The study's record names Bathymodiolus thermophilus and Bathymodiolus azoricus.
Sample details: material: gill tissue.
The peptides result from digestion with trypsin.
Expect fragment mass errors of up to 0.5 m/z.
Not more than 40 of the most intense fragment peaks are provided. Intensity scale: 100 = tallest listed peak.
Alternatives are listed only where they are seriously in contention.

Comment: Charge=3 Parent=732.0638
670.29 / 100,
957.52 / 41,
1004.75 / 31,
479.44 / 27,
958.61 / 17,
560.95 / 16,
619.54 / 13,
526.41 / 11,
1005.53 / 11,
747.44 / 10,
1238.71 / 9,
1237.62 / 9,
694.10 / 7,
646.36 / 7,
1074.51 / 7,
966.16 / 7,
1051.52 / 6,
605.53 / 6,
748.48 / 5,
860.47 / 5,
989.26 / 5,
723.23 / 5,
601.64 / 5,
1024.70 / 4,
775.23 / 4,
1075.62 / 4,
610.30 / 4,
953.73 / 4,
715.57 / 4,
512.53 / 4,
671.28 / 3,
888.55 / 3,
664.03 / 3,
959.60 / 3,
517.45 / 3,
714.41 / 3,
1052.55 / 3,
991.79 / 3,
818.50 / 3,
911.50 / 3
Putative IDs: {"SVPLKDGTLYYPITSNVGAAK": "almost certain"}
Molecular formula: C100H160N24O31
Calculated monoisotopic mass: 2193.1681 Da
Error: +0.7 ppm
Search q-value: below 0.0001
Precursor neutral mass: 2193.170 Da
Peak assignments:
y10(2+)	479.44
y11(2+)	560.95
b11-H2O(2+)	610.30
b11(2+)	619.54
y7	646.36
y19(3+)	670.29
y8	747.44
y8+i	748.48
b15(2+)	818.50
y9	860.47
b9	911.50
b18(2+)	953.73
y10	957.52
y10+i	958.61
y19(2+)	1004.75
b20(2+)	1024.70
b10	1074.51
b10+i	1075.62
b11	1237.62